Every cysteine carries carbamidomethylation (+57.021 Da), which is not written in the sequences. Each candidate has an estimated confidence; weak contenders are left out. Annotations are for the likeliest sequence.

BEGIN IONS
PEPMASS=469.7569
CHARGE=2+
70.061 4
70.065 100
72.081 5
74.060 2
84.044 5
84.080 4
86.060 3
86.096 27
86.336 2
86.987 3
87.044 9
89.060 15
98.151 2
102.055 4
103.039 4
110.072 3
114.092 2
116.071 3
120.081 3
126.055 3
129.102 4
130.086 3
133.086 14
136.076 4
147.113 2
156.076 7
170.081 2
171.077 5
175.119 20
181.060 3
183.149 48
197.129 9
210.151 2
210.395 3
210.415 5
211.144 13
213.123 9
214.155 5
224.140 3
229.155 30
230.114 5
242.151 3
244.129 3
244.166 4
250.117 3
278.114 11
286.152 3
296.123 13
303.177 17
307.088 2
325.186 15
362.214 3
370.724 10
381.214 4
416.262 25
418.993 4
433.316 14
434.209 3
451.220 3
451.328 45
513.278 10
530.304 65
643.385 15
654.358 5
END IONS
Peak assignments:
m/z 70.065: immonium P
m/z 530.304: y4
m/z 183.149: PI-CO internal
m/z 86.096: immonium L/I
m/z 416.262: y3
m/z 175.119: y1
m/z 303.177: y2
m/z 325.186: PIN internal
m/z 643.385: y5
m/z 296.123: b3
m/z 211.144: PI internal
m/z 278.114: b3-H2O
m/z 370.724: y6(2+)
m/z 513.278: y4-NH3
m/z 171.077: a2
m/z 214.155: LQ-CO internal
m/z 84.044: a1
m/z 286.152: y2-NH3
m/z 242.151: LQ internal
m/z 362.214: y6-NH3(2+)
m/z 181.060: b2-H2O
First choice: [Ammonia-loss]-QSPINLQR [confident]
Elemental formula: C40H67N13O13; Explained intensity: 61%; Protein: Carbonic anhydrase 6 (CA6, P23280); Position in protein: 47-54; Taxon: Homo sapiens

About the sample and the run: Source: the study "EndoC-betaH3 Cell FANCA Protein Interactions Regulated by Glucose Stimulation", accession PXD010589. Sample source (organism): Homo sapiens. Cell lysates immunoprecipitated with anti-FANCA or rabbit IgG magnetic beads, eluted with NH4OH/EDTA, SDS-PAGE, in-gel TCEP/iodoacetamide reduction-alkylation and trypsin digestion; nanoLC C18 reversed-phase DDA on Orbitrap (Fusion Lumos or Q Exactive HF). Recorded for this sample: strain: EndoC-betaH3; material: cell lysate immunoprecipitate; treatment: glucose 5 mM; extract: co-immunoprecipitation eluate, in-gel digest.